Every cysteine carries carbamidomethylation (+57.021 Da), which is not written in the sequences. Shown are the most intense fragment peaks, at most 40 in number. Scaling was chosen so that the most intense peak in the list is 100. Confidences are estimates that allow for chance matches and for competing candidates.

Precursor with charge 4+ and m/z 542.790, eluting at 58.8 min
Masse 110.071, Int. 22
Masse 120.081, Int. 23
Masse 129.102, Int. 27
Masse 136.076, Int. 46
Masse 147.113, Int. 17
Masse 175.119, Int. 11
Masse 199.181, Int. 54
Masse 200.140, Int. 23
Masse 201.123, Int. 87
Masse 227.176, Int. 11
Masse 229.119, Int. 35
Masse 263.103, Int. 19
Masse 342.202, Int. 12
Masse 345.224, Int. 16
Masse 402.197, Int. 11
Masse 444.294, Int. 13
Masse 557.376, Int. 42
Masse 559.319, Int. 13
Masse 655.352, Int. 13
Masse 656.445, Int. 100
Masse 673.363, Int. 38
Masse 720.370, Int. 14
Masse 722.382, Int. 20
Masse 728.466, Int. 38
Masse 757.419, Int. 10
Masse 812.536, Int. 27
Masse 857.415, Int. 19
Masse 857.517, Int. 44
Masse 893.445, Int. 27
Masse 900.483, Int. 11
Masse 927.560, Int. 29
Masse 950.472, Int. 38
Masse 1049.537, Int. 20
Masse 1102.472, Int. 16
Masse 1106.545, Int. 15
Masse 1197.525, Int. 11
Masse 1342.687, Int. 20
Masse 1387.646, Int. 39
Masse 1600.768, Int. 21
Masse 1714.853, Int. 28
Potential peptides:
* LIDLLEEHGVVGGYEGSKPR - high, 99%
Mods: none
Cleavages seen: 9 of 19
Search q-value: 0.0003
Neutral mass: 2167.131 Da
Ion assignments: [(110.071, "immonium H"), (136.076, "immonium Y"), (175.119, "y1"), (199.181, "a2"), (227.176, "b2"), (342.202, "b3"), (402.197, "int. EGSK"), (655.352, "y6-H2O"), (673.363, "y6"), (893.445, "y8"), (950.472, "y9"), (1049.537, "y10"), (1342.687, "y13"), (1600.768, "y15")]
Apparently also in the isolation window: GTDGVVLVGIR (2+, m/z 543.32): y3 345.224, y4 444.294, y5 557.376, y6 656.445, y8 812.536, y9 927.560

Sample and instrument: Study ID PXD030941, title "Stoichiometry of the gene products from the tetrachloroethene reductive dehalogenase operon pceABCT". Protease used: trypsin. Note that the instrument was Orbitrap Exploris 480.